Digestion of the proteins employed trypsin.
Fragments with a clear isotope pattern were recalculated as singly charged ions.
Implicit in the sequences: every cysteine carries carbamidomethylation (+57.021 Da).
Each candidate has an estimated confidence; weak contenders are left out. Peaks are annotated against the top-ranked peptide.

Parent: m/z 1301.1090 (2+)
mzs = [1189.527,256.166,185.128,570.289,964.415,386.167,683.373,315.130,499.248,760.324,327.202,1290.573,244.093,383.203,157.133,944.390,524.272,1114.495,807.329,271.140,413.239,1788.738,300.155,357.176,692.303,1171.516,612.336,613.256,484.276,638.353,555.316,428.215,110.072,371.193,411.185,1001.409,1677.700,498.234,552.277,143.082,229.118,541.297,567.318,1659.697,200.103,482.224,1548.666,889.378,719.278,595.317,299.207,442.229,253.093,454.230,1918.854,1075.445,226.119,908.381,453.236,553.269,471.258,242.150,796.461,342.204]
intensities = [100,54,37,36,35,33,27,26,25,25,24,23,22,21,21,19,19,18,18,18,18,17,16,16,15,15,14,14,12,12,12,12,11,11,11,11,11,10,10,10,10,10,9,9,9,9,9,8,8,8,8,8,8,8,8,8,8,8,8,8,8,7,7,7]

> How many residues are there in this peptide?
Residues: 24.

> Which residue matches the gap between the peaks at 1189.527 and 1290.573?
It works out to 101.046, which fits threonine (T) (residue mass 101.048).

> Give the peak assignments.
- 110.072: imm(H)
- 143.082: AA internal
- 157.133: a2
- 185.128: b2
- 200.103: AQ internal
- 226.119: PQ internal
- 229.118: DL internal
- 242.150: LQ internal
- 244.093: QD internal
- 253.093: DH internal
- 256.166: b3
- 271.140: AAQ internal
- 299.207: a4
- 315.130: AQD internal
- 327.202: b4
- 342.204: DLL internal
- 357.176: QDL internal
- 371.193: LQE internal
- 383.203: y4
- 386.167: AAQD internal
- 428.215: AQDL internal
- 484.276: LLQE internal
- 498.234: y5
- 552.277: b6-H2O
- 570.289: b6
- 613.256: y6
- 683.373: b7
- 692.303: PQGFFD internal
- 760.324: y7
- 796.461: b8
- 889.378: y8-H2O
- 964.415: y9
- 1075.445: y10-NH3
- 1171.516: y11-H2O
- 1189.527: y11
- 1290.573: y12
- 1548.666: y14
- 1659.697: y15-H2O
- 1677.700: y15
- 1788.738: y16-NH3
- 1918.854: y17

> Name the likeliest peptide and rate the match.
AIAAQDLLQEEETPQGFFDDHGLG, probability 99%

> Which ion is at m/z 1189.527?
The m/z 1189.527 peak is y11, meaning the last 11 residues (PQGFFDDHGLG), charge 1+.